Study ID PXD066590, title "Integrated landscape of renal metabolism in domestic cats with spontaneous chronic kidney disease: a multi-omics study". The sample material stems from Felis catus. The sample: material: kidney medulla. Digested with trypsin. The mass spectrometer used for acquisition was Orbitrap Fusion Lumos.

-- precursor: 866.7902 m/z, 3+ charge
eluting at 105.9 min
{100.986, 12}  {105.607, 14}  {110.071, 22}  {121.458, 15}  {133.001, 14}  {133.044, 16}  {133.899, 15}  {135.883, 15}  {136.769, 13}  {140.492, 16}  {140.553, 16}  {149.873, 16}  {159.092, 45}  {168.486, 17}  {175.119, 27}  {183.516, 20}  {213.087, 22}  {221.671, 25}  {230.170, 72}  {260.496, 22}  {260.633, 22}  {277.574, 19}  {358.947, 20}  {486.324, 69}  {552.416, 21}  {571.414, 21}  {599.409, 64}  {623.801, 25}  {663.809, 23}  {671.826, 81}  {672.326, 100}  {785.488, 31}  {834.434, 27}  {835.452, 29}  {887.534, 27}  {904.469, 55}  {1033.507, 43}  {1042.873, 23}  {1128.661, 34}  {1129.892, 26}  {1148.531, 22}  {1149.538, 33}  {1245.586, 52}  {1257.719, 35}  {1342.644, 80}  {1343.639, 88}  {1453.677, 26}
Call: K(tmt)QIWTLEQPPDEAGSAAVC(cam)LR
Match probability: 0.70
Competing matches: (tmt)-KQIWTLEQPPDEAGSAAVC(cam)LR (prob. 0.25)
From protein: Fascin (FSCN1, A0ABI7WIB7)
Annotation (best match):
- imm(C(cam)), 133.044
- imm(W), 159.092
- y1, 175.119
- internal PD, 213.087
- whole tag, 230.170
- b2, 486.324
- a3, 571.414
- b3, 599.409
- y13(2+), 671.826
- y13(2+) M+1, 672.326
- b4, 785.488
- y9, 904.469
- y10, 1033.507
- b7, 1128.661
- y11, 1148.531
- y12, 1245.586
- y13, 1342.644
- y13 M+1, 1343.639
- y14-NH3, 1453.677